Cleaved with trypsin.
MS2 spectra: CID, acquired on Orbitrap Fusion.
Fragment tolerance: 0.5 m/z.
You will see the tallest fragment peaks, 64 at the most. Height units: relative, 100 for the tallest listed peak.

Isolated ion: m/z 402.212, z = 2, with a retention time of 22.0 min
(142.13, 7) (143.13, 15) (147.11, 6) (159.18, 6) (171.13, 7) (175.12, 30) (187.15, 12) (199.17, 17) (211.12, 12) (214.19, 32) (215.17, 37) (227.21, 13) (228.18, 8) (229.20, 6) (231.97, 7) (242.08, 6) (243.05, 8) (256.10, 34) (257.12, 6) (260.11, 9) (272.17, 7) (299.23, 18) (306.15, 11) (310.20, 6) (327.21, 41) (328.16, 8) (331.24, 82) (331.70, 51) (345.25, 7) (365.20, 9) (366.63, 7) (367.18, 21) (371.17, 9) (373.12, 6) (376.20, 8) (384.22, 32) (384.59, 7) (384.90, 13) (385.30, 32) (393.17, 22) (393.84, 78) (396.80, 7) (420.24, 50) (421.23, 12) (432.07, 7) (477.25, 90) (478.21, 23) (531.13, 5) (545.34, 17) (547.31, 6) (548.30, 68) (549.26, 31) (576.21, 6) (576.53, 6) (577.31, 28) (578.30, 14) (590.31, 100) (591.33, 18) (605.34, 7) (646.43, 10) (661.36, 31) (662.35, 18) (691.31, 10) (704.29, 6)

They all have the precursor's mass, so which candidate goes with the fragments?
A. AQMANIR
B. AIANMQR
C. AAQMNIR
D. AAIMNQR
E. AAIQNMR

The answer is E, AAIQNMR. The counts of b and y ions that match are 3 for A, 5 for B, 5 for C, 7 for D and 10 for E.

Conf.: confident
Interpreted peaks: {"175.12": "y1 +R", "306.15": "y2 +M", "420.24": "y3 +N", "548.30": "y4 +Q", "661.36": "y5 +I", "331.24": "y5++", "143.13": "b2 +AA", "256.10": "b3 +I", "384.22": "b4 +Q", "367.18": "b4-NH3", "393.17": "prec-H2O++", "421.23": "y3 M+1", "549.26": "y4 M+1"}